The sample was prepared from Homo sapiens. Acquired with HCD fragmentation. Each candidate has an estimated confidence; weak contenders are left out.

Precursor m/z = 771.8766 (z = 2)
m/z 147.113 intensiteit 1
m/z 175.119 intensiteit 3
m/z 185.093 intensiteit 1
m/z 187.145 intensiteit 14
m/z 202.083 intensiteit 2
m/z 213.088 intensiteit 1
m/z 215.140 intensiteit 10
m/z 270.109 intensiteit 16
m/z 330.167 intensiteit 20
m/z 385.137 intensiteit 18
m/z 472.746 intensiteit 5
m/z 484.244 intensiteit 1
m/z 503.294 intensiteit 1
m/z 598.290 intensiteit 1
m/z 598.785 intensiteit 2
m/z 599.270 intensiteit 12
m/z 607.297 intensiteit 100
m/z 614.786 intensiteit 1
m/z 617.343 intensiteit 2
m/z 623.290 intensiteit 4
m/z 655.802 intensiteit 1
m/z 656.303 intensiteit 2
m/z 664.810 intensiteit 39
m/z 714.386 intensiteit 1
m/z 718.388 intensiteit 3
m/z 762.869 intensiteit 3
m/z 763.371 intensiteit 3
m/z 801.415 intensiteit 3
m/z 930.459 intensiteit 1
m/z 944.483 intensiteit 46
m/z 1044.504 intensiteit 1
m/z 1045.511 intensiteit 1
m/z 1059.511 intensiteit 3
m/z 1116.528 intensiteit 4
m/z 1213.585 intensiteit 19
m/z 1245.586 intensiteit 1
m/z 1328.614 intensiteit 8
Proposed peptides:
  TLDPGDPETNNTIR (confident, 99%)
Modified residues: none
Calculated monoisotopic mass: 1541.7322 Da
Precursor error: +4.2 ppm
Share of listed intensity explained: 95%
Cleavages seen: 9 of 13
Protein match: Pre-mRNA-processing factor 39 (PRPF39, Q86UA1)
Protein positions: 176-189
Neutral mass: 1541.739 Da
Stretches of unproven order: T1-L2, P7-E8, N11-I13
Annotation: y1 at 175.119, internal DP-CO at 185.093, a2 at 187.145, internal DP at 213.088, b2 at 215.140, internal DPG at 270.109, b3 at 330.167, internal DPGD at 385.137, y8++ at 472.746, b5 at 484.244, y4 at 503.294, y11-H2O++ at 598.290, y11-NH3++ at 598.785, b6 at 599.270, y11++ at 607.297, y5 at 617.343, y12-H2O++ at 655.802, y12-NH3++ at 656.303, y12++ at 664.810, y6 at 718.388, precursor-H2O++ at 762.869, precursor-H2O++ 13C at 763.371, y8 at 944.483, y9 at 1059.511, y10 at 1116.528, y11 at 1213.585, y12 at 1328.614